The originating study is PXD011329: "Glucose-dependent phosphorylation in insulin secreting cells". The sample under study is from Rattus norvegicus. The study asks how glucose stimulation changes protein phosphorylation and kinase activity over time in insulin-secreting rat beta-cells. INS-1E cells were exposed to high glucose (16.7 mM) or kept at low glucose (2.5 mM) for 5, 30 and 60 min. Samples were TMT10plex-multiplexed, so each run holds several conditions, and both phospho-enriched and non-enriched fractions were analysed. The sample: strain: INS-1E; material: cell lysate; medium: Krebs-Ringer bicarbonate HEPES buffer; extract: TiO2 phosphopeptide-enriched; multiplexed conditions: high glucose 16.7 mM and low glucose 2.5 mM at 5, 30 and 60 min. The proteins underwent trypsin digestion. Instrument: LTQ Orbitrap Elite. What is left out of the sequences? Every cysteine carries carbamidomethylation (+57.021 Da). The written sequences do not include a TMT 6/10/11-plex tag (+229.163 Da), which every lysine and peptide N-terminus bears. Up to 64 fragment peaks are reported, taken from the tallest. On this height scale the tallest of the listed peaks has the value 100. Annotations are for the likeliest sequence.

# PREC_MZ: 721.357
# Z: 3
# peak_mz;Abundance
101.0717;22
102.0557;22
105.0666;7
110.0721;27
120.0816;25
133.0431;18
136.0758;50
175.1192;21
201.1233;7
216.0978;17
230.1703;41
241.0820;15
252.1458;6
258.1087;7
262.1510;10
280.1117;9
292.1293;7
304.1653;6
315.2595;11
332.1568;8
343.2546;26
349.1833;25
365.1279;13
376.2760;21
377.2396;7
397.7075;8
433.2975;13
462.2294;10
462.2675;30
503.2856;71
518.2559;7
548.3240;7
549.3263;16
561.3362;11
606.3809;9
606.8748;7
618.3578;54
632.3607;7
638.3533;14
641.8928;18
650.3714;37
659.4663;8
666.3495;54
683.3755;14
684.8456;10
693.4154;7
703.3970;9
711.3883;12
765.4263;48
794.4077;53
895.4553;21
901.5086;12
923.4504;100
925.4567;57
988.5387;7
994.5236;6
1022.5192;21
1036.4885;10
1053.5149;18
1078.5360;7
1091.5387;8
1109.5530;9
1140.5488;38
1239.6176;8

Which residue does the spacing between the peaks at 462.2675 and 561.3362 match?
The peaks are 99.0687 apart, matching valine (V) with residue mass 99.0684.

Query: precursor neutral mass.
The calculation (m/z − 1.00728) × 3 returns 2161.049 Da.

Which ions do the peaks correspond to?
175.1192: y1; 262.1510: y2; 349.1833: y3; 462.2675: y4; 561.3362: y5; 618.3578: y6; 765.4263: y7; 925.4567: y8; 1053.5149: y9; 1140.5488: y10; 1239.6176: y11; 343.2546: b1; 503.2856: b2; 666.3495: b3; 794.4077: b4; 923.4504: b5; 1022.5192: b6; 1109.5530: b7; 332.1568: y3-NH3; 1036.4885: y9-NH3; 518.2559: y9-H2O(2+); 1091.5387: b7-H2O; 315.2595: a1; 638.3533: a3; 895.4553: a5; 994.5236: a6; 201.1233: internal LS; 216.0978: internal SQ; 258.1087: internal QE; 292.1293: internal YQ; 304.1653: internal FGV; 365.1279: internal CFG; 101.0717: imm Q; 102.0557: imm E; 120.0816: imm F; 133.0431: imm C(cam); 136.0758: imm Y; 230.1703: whole tag

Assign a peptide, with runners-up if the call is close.
ICYQEVSQCFGVLSSR
ID confidence: secure
Lower-ranked matches: none in contention

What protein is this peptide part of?
Damage-specific DNA binding protein 1 (Ddb1, A0ABK0LHY0), residues 736 to 751.